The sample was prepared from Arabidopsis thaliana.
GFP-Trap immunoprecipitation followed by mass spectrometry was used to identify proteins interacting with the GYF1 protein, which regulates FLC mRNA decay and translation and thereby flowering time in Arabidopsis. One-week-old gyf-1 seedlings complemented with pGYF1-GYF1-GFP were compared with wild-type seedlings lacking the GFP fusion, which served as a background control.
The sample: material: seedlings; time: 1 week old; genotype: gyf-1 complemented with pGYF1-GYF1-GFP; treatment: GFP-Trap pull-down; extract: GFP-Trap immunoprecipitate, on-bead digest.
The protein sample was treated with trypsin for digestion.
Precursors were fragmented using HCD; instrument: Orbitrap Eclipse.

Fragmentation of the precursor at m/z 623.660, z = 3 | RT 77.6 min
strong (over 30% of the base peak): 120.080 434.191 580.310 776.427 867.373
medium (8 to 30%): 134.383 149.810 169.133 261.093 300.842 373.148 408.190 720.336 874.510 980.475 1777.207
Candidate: LAMQEFM(ox)ILPVGAASFK (confidence 80%) or LAM(ox)QEFMILPVGAASFK (confidence 5%)
Labelled peaks for the first candidate: 120.080 [immonium F], 580.310 [y6], 720.336 [b6], 776.427 [y8], 867.373 [b7]